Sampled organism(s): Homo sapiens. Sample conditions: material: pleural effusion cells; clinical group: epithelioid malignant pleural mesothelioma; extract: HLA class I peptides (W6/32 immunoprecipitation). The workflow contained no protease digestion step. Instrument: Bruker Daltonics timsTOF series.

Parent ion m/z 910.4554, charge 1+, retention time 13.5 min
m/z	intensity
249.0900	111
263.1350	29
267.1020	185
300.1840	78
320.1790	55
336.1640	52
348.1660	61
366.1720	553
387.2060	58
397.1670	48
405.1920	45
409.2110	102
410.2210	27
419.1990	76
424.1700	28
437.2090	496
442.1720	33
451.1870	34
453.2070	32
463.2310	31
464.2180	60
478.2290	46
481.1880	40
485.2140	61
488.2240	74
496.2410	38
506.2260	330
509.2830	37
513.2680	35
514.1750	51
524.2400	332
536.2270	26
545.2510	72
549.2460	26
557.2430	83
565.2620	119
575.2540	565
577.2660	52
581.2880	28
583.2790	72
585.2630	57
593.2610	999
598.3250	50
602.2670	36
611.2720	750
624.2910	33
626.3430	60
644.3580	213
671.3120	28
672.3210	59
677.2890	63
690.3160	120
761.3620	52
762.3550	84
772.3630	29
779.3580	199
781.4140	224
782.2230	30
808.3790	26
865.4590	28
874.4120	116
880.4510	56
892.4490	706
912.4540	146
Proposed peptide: EHVASSPAL
Probability correct: 99%
Alternatives: -
Monoisotopic mass: 909.4556 Da; Share of listed intensity explained: 66%; Protein: Conserved oligomeric Golgi complex subunit 5 (COG5, Q9UP83); Residues: 762-770; Protein's organism: Homo sapiens; Stretches of unproven order: P7-A8
What each peak is: 300.1840 is y_3+, 644.3580 is y_7+, 781.4140 is y_8+, 267.1020 is b_2+, 366.1720 is b_3+, 437.2090 is b_4+, 524.2400 is b_5+, 611.2720 is b_6+, 779.3580 is b_8+, 626.3430 is y_7-H2O+, 419.1990 is b_4-H2O+, 506.2260 is b_5-H2O+, 593.2610 is b_6-H2O+, 690.3160 is b_7-H2O+, 409.2110 is a_4+, 496.2410 is a_5+, 583.2790 is a_6+, 892.4490 is precursor-H2O+, 410.2210 is a_4+ M+1